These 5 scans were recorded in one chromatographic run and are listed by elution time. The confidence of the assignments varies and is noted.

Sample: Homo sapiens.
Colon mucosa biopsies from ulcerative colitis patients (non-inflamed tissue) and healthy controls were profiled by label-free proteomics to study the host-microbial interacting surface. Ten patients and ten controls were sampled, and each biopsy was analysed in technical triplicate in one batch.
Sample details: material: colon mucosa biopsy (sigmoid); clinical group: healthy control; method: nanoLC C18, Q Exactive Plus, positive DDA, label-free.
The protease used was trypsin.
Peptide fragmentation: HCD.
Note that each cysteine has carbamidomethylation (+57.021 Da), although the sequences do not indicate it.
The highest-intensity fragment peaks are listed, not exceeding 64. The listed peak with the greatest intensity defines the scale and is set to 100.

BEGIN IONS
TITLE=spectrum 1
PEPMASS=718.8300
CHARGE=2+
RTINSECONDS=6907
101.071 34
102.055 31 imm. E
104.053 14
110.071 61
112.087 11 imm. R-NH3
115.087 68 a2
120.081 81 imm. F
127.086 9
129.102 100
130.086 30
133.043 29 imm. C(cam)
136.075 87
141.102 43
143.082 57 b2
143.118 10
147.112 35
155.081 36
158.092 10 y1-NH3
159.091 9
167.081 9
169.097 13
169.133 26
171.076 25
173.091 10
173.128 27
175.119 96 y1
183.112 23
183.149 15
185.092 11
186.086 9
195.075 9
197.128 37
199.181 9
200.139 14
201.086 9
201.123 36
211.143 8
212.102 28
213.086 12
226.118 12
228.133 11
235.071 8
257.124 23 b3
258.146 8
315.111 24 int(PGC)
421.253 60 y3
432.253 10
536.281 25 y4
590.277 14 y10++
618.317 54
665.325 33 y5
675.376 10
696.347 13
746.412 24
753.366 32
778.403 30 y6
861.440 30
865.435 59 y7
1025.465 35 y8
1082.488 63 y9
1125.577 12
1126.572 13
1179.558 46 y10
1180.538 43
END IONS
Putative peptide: AANPGCSLEDFVR via the M+1 peak [likely]; else AAN[+0.9840]PGCSLEDFVR [long shot]
Either deamidation, or the instrument picked a heavier isotope.

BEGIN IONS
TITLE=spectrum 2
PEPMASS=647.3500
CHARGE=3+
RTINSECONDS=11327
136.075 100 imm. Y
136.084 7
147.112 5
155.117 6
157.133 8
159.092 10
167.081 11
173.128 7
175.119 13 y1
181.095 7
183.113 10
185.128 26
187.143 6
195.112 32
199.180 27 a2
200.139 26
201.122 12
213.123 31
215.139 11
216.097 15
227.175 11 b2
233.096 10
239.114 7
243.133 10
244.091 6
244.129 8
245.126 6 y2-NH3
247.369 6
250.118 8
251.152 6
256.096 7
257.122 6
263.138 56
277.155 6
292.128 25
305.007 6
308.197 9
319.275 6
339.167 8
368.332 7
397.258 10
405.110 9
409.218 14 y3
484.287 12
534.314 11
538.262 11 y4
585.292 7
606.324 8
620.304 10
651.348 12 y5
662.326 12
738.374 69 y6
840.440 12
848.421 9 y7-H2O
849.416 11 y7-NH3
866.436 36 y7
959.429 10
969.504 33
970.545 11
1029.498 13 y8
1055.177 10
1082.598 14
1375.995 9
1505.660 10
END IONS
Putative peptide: LLQQVSQIYQSIEFSR via the M+1 peak [very likely]
Monoisotopic mass: 1938.0211 Da; Bond coverage: 8 of 15

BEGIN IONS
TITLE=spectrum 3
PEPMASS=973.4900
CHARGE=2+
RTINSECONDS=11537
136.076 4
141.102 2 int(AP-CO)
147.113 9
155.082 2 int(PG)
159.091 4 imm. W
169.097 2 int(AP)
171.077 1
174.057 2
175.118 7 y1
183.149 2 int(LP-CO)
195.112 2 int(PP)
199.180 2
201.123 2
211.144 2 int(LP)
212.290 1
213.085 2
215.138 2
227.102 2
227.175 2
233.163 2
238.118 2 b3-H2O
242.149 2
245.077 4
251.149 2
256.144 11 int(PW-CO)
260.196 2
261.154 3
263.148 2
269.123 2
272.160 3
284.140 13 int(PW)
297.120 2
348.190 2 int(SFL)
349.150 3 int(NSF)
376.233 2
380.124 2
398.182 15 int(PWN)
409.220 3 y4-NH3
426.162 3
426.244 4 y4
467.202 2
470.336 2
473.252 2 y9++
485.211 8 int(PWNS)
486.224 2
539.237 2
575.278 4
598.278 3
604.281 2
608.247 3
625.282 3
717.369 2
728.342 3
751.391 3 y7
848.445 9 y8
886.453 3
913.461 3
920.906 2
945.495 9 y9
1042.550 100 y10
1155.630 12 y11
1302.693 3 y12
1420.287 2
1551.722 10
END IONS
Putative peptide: SAPWNSFLPPPPPMPGPR via the M+1 peak [very likely]
Monoisotopic mass: 1943.9716 Da; Bond coverage: 8 of 17

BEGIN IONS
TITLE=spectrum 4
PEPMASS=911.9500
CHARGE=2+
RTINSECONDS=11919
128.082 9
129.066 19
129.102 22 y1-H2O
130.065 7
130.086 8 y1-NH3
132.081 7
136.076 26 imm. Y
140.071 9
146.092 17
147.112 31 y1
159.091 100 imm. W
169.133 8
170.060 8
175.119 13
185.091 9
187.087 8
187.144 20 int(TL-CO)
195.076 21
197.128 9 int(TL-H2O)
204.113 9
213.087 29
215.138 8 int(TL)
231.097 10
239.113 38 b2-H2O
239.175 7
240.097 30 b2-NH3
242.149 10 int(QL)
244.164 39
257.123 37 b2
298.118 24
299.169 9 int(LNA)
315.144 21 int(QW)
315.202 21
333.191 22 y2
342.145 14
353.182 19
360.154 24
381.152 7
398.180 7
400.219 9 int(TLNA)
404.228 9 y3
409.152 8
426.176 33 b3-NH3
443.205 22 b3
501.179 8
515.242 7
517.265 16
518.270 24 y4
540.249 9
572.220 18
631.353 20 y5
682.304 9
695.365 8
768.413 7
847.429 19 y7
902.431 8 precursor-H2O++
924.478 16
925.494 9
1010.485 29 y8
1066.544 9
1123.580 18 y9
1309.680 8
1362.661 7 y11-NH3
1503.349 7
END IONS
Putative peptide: QQWQQLYDTLNAWK via the M+1 peak [very likely]
Monoisotopic mass: 1820.8846 Da; Bond coverage: 10 of 13

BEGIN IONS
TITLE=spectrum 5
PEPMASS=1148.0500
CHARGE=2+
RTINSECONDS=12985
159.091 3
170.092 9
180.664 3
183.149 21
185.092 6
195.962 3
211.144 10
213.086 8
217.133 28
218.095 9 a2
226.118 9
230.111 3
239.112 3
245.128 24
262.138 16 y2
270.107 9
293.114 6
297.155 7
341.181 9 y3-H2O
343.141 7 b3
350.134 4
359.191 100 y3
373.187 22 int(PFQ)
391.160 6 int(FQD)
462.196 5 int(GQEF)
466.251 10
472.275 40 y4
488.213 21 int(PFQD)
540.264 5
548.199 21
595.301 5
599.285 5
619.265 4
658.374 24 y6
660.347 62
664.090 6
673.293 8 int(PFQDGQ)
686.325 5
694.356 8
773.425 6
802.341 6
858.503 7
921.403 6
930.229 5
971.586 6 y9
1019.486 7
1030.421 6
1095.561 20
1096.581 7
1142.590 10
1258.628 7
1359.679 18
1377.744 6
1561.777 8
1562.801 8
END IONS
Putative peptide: NMPFQDGQEFELSISVLPDK via the M+1 peak [toss-up]; else NMPFQDGQ[+0.9840]EFELSISVLPDK [toss-up]